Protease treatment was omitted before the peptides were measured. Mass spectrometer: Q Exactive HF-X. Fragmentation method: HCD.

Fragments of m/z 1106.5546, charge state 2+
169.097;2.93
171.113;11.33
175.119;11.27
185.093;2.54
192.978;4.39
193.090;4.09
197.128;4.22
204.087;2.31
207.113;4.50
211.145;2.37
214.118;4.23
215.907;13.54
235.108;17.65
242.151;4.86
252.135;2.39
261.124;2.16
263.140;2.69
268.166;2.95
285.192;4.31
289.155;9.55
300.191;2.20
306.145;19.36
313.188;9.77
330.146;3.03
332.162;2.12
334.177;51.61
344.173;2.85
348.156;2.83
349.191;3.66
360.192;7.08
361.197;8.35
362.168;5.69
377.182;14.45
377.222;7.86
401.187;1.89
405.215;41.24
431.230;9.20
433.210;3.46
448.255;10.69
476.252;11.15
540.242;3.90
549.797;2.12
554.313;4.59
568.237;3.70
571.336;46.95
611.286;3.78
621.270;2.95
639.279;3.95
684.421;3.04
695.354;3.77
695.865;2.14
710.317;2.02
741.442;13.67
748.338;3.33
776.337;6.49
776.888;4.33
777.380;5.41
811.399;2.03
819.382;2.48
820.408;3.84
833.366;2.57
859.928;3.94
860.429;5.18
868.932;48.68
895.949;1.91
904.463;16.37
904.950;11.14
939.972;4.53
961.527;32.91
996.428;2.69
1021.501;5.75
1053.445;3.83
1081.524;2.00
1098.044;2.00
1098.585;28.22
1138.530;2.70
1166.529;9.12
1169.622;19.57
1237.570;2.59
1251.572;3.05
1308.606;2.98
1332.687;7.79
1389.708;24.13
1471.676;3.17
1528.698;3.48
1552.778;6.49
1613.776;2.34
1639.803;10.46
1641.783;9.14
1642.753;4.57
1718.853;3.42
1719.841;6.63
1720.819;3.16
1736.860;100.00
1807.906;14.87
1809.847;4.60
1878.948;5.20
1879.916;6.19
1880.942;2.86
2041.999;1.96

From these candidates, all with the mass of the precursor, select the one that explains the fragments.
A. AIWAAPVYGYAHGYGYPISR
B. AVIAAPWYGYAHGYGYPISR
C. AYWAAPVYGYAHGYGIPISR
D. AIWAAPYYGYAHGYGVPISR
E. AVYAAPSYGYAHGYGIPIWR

E - AVYAAPSYGYAHGYGIPIWR.

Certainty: 99%
Labelled peaks:
y_1 175.12
y_2 361.20
y_4 571.34
y_5 684.42
y_6 741.44
y_8 961.53
y_9 1098.59
y_10 1169.62
y_11 1332.69
y_12 1389.71
y_12^2 695.35
y_13 1552.78
y_13^2 776.89
y_14 1639.80
y_14^2 820.41
y_15 1736.86
y_15^2 868.93
y_16 1807.91
y_17 1878.95
y_17^2 939.97
y_18 2042.00
y_18^2 1021.50
b_2 171.11
b_3 334.18
b_4 405.22
b_5 476.25
b_12 1251.57
b_13 1308.61
b_14 1471.68
b_15 1528.70
b_16 1641.78
y_2-NH3 344.17
y_4-NH3 554.31
y_14-H2O^2 811.40
y_15-H2O 1718.85
y_15-NH3 1719.84
y_15-H2O^2 859.93
y_15-NH3^2 860.43
y_16-NH3^2 895.95
b_17-H2O 1720.82
a_4 377.22
a_5 448.26
a_16 1613.78
precursor-NH3^2 1098.04
int(AP) 169.10
int(PS) 185.09
int(YA-CO) 207.11
int(IP) 211.15
int(YA) 235.11
int(VY) 263.14
int(GIP) 268.17
int(YAA) 306.15
int(PSY-H2O) 330.15
int(PSY) 348.16
int(YGIP) 431.23
int(PSYGY) 568.24
int(PSYGYA) 639.28